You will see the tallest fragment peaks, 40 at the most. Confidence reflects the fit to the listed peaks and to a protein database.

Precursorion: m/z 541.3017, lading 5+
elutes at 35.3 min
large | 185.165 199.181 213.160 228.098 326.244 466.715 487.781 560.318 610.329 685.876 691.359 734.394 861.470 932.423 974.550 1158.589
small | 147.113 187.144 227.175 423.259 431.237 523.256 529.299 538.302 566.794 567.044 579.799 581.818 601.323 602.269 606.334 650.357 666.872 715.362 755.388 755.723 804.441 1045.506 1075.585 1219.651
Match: IVIIPHKNPDGDAIGSTLGLMHYLK
Probability correct: 99%
Monoisotopic mass: 2701.4625 Da | Mass error: +3.5 ppm | Share of listed intensity explained: 73% | Bond coverage: 15 of 24 | Protein: Phosphoesterase RecJ domain protein (Celly_0266, F0RH63) | Residues: 19-43 | Precursor neutral mass: 2701.472 Da | Residues whose order the peaks leave open: I1-V2, P5-D12, Y23-L24
Peak assignments: {"861.470": "y7", "185.165": "a2", "213.160": "b2", "610.329": "y11^2", "326.244": "b3", "691.359": "y5", "199.181": "internal-II-CO", "487.781": "y8^2", "560.318": "y4", "685.876": "b13^2", "974.550": "y8", "650.357": "b12^2", "755.723": "y21^3 13C", "538.302": "y9^2", "431.237": "y7^2", "147.113": "y1", "804.441": "y6", "423.259": "y3", "581.818": "y10^2", "1219.651": "y11", "529.299": "y9-H2O^2", "227.175": "internal-II", "755.388": "y21^3", "666.872": "y12^2", "601.323": "y11-H2O^2"}

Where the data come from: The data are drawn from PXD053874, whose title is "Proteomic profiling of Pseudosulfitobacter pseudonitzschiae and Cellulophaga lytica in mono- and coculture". Species listed for the study: Cellulophaga lytica and Pseudosulfitobacter pseudonitzschiae. Sample details: material: cells from agar colonies; medium: RMAR agar (1.2% agar). For digestion, trypsin was used. Measured on Orbitrap Exploris 480 (HCD).